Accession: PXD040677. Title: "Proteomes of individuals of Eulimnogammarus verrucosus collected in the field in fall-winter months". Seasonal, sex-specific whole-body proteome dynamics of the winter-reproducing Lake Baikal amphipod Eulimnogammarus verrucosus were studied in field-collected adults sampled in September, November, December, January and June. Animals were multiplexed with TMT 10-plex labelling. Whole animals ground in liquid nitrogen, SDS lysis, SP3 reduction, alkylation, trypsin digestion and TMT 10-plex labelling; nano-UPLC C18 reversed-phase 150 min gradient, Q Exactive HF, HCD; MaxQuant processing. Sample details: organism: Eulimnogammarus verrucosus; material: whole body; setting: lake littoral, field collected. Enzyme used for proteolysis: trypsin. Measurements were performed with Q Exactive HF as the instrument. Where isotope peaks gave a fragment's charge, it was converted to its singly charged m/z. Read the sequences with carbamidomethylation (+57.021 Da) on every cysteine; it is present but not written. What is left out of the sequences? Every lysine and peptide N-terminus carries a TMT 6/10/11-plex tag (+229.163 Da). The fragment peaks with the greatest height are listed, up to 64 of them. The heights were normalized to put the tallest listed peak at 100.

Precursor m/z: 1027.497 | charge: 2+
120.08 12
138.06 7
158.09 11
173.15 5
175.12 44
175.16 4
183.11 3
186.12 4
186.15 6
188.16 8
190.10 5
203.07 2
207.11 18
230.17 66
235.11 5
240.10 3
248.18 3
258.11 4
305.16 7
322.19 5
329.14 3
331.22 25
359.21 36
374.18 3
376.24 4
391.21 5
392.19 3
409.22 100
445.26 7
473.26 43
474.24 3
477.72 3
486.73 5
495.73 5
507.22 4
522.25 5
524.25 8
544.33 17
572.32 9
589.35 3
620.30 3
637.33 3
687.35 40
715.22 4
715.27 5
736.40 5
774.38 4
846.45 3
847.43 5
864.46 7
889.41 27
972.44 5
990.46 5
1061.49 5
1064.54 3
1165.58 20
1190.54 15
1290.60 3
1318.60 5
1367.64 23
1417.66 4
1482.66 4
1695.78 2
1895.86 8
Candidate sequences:
1) ENVDSDTAEQVIDSFR (prob. 99%)
PTMs: only the fixed ones
Elemental formula: C83[13C]4H137N22[15N]O34
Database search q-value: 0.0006
Measured neutral mass: 2052.979 Da
Residues the ladder does not order: none
Fragment annotation:
120.08	imm. F
158.09	y1-NH3
175.12	y1
203.07	int(DS)
207.11	int(SF-CO)
230.17	whole tag
235.11	int(SF)
240.10	int(EQ-H2O)
258.11	int(EQ)
305.16	y2-NH3
322.19	y2
329.14	int(NVD)
331.22	a1
359.21	b1
391.21	y3-H2O
392.19	y3-NH3
409.22	y3
445.26	a2
473.26	b2
507.22	y4-NH3
524.25	y4
544.33	a3
572.32	b3
620.30	y5-NH3
637.33	y5
687.35	b4
736.40	y6
774.38	b5
846.45	y7-H2O
847.43	y7-NH3
864.46	y7
889.41	b6
972.44	b7-H2O
990.46	b7
1061.49	b8
1064.54	y9
1165.58	y10
1190.54	b9
1290.60	a10
1318.60	b10
1367.64	y12
1417.66	b11
1482.66	y13
1695.78	y15